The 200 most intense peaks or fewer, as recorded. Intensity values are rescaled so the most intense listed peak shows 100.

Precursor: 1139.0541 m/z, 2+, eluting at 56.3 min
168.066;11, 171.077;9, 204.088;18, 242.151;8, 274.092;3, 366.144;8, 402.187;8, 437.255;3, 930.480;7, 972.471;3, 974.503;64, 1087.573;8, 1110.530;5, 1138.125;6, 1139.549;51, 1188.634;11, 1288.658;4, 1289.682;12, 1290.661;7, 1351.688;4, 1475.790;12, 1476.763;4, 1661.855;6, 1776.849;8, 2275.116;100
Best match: IQC[+57.0215]VDGEWTTLPTC[+57.0215]VE[+14.0157]QVK
Assignment confidence: 25%
Runners-up: IQC[+57.0215]VDGEWTTLPTC[+57.0215]VEQVK[+14.0157] (prob. 10%)
Fragment ions, taking the likeliest candidate:
ion	m/z
y8	974.503
y11	1289.682
y10	1188.634
b2	242.151
y15	1776.849
b3	402.187

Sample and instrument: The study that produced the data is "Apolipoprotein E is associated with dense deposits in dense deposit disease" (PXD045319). The biological source of the sample is Homo sapiens. Experimental condition: material: laser-microdissected glomeruli (FFPE kidney biopsy); clinical group: dense deposit disease. Enzyme: trypsin.